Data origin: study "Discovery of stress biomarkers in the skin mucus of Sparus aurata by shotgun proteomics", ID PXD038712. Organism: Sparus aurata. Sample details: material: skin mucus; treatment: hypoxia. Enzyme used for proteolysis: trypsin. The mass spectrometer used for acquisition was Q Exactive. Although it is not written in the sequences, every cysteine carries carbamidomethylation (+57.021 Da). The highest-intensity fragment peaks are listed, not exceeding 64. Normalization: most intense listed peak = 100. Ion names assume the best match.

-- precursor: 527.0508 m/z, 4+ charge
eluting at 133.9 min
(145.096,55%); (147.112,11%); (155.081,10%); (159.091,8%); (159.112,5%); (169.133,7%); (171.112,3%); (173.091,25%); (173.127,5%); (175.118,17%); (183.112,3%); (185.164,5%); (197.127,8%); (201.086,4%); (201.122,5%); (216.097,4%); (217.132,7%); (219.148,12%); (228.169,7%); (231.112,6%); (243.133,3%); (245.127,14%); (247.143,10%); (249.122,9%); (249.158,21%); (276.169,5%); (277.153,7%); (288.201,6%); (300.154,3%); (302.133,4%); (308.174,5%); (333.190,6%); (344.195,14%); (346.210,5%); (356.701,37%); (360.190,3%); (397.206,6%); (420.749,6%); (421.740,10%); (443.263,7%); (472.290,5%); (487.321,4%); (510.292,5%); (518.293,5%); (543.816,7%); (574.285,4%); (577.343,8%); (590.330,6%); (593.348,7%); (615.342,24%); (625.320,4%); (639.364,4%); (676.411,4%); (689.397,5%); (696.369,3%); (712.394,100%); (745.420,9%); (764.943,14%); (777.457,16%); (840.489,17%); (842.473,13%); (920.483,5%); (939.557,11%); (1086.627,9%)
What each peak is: 175.118 (y1 +R), 518.293 (y4 +TIE), 615.342 (y5 +P), 308.174 (y5++), 712.394 (y6 +P), 356.701 (y6++), 840.489 (y7 +K), 420.749 (y7++), 939.557 (y8 +V), 1086.627 (y9 +F), 543.816 (y9++), 593.348 (y10++ +V), 764.943 (y13++ +PFV), 173.091 (b2 +TA), 302.133 (b3 +E), 920.483 (b8), 155.081 (b2-H2O), 145.096 (a2), 201.086 (internal AE), 217.132 (internal PF-CO), 219.148 (internal FV-CO), 228.169 (internal VK), 243.133 (internal IE), 245.127 (internal PF), 247.143 (internal FV), 276.169 (internal FK), 344.195 (internal PFV), 346.210 (internal FVV), 443.263 (internal PFVV), 472.290 (internal KPFV), 590.330 (internal PFVVF), 689.397 (internal PFVVFV)
Rank 1: TAEFKPFVVFVKPPTIER
ID confidence: 99%
Other possibilities: nothing close
Formula: C102H157N23O25
Precursor mass error: +0.9 ppm
Matched intensity: 68%
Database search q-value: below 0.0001
Protein match: MAGUK p55 scaffold protein 7a (MPP7, A0A671YN75)
Residues: 515-532
Protein's organism: Sparus aurata
Observed mass: 2104.174 Da